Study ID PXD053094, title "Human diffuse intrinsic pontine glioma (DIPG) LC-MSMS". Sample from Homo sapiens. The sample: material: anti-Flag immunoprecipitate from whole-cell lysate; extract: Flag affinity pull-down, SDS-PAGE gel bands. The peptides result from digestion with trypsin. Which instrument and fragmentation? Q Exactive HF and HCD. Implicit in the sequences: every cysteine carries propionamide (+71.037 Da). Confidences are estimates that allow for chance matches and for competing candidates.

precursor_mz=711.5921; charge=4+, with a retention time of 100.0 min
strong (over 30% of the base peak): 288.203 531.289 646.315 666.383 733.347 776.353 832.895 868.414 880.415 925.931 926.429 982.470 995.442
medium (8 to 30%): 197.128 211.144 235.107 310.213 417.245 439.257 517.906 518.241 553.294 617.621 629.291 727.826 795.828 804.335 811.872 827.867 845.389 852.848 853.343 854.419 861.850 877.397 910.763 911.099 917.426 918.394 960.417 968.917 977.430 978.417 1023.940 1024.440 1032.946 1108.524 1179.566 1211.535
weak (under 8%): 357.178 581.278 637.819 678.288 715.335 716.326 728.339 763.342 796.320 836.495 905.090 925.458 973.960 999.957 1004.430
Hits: {"IPVIENLGATLDQFDAIDFSDNEIR + a calcium ion in place of two protons (+37.947 Da) (site open)": "90%"}
Neutral mass: 2842.339 Da
Ion assignments: 197.13 = int PV, 211.14 = b2, 235.11 = int FS, 288.20 = y2, 310.21 = b3, 357.18 = int IEN, 417.25 = y3, 439.26 = int PVIE, 531.29 = y4, 553.29 = int PVIEN, 581.28 = y10-18(2+), 629.29 = y5-17, 646.32 = y5, 666.38 = b6, 715.34 = y6-18, 716.33 = y6-17, 733.35 = y6, 776.35 = y13-18(2+), 836.50 = b8, 852.85 = y14-18(2+), 853.34 = y14-17(2+), 861.85 = y14(2+), 880.42 = y7, 918.39 = y15(2+), 968.92 = y16(2+), 977.43 = y8-18, 978.42 = y8-17, 995.44 = y8, 1004.43 = y17(2+), 1023.94 = y18-18(2+), 1024.44 = y18-17(2+), 1032.95 = y18(2+), 1108.52 = y9, 1179.57 = y10